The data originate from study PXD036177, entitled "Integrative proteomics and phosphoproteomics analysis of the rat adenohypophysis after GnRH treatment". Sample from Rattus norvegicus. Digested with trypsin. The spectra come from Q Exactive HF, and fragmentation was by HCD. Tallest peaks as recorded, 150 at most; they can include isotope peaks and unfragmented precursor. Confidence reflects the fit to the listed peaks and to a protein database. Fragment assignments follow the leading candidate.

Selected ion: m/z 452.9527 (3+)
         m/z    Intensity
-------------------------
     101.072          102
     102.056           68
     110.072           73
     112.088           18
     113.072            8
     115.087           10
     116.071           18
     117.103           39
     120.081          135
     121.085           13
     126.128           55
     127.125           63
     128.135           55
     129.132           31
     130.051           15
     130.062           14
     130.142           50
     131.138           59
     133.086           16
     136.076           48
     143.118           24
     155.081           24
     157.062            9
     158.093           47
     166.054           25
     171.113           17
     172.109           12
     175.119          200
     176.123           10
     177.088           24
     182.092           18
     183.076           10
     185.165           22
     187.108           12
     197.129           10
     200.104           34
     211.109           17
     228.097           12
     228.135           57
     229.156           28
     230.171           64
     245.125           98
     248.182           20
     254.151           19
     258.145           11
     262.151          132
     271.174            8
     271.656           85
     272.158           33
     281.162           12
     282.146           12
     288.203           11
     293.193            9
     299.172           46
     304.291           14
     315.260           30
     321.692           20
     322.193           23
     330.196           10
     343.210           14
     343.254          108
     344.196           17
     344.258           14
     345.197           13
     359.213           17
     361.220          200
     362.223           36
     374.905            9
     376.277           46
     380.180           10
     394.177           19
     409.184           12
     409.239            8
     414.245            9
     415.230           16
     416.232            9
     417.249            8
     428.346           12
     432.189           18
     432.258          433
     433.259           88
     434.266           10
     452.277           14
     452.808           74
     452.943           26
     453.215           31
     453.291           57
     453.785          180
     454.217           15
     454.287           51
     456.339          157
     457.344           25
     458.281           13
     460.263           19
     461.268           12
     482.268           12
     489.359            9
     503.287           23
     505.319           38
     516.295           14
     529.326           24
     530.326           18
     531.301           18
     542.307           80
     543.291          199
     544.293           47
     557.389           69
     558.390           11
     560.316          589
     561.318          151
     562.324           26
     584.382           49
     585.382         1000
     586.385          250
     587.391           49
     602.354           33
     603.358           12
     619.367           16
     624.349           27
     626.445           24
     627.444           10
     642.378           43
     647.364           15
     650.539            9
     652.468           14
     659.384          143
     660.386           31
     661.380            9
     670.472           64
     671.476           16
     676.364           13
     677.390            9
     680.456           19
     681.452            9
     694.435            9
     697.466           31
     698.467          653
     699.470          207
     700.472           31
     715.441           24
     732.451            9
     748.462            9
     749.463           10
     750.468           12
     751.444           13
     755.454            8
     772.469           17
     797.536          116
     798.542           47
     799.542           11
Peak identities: 175.119 [y1], 262.151 [y2], 361.220 [y3], 432.258 [y4], 560.316 [y5], 659.384 [y6], 330.196 [y6++], 772.469 [y7], 343.254 [b1], 456.339 [b2], 585.382 [b3], 698.467 [b4], 797.536 [b5], 158.093 [y1-NH3], 245.125 [y2-NH3], 343.210 [y3-H2O], 344.196 [y3-NH3], 172.109 [y3-H2O++], 414.245 [y4-H2O], 415.230 [y4-NH3], 542.307 [y5-H2O], 543.291 [y5-NH3], 271.656 [y5-H2O++], 680.456 [b4-H2O], 315.260 [a1], 428.346 [a2], 557.389 [a3], 670.472 [a4], 143.118 [int. AV-CO], 171.113 [int. AV], 187.108 [int. VS], 200.104 [int. QA], 228.135 [int. VQ], 258.145 [int. AVS], 299.172 [int. VQA], 101.072 [Q immonium], 102.056 [E immonium], 112.088 [R-NH3 immonium], 230.171 [tag ion], 126.128 [tag reporter], 127.125 [tag reporter], 128.135 [tag reporter], 129.132 [tag reporter], 130.142 [tag reporter], 131.138 [tag reporter], 176.123 [y1 isotope], 272.158 [y5-H2O++ isotope], 344.258 [b1 isotope], 362.223 [y3 isotope], 416.232 [y4-NH3 isotope], 433.259 [y4 isotope], 434.266 [y4 2nd isotope], 457.344 [b2 isotope], 544.293 [y5-NH3 isotope], 558.390 [a3 isotope], 561.318 [y5 isotope], 562.324 [y5 2nd isotope], 586.385 [b3 isotope], 587.391 [b3 2nd isotope], 660.386 [y6 isotope], 671.476 [a4 isotope], 699.470 [b4 isotope], 700.472 [b4 2nd isotope], 798.542 [b5 isotope], 799.542 [b5 2nd isotope]
Interpretation: [+229.1629]-LLEIVQAVSR
Match confidence: 0.99
Molecular formula: C58[13C]4H110N15[15N]O17; Calculated monoisotopic mass: 1355.8339 Da; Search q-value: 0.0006; Species: Rattus norvegicus; Observed mass: 1355.836 Da